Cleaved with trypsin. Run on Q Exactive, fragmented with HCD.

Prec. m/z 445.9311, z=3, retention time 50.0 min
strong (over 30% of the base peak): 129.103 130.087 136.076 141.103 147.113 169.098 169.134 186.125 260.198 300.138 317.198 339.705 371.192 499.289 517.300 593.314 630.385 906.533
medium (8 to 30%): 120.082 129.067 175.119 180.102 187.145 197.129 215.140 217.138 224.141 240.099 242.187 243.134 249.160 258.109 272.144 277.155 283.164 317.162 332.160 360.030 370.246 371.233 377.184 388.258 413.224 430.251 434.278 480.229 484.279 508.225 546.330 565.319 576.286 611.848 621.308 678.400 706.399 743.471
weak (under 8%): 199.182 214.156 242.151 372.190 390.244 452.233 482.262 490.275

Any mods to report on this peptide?
Yes. Present: carbamidomethylation on K3.

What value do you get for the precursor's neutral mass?
1334.771 Da, calculated as (m/z − 1.00728) × 3.

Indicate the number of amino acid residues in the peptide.
A total of 10 residues.

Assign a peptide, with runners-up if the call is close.
LMK[+57.0215]YLLEQLK
Est. probability: 0.85

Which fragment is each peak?
129.103,y1-18
130.087,y1-17
136.076,imm. Y
147.113,y1
214.156,internal-QL-28
215.140,internal-LE-28
217.138,a2
240.099,internal-EQ-18
242.151,internal-QL
242.187,y2-18
243.134,internal-LE
249.160,internal-YL-28
258.109,internal-EQ
260.198,y2
277.155,internal-YL
370.246,y3-18
371.192,internal-LEQ
371.233,y3-17
388.258,y3
390.244,internal-YLL
413.224,b3-17
430.251,b3
480.229,internal-MK[+57.0215]Y
484.279,internal-LLEQ
499.289,y4-18
517.300,y4
546.330,y8^2
565.319,a4
576.286,b4-17
593.314,b4
611.848,y9^2
630.385,y5
678.400,a5
706.399,b5
743.471,y6
906.533,y7

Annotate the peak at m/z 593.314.
That's b4 at m/z 593.314, in other words the first 4 residues (LMKY), charge 1+.

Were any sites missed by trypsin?
None present.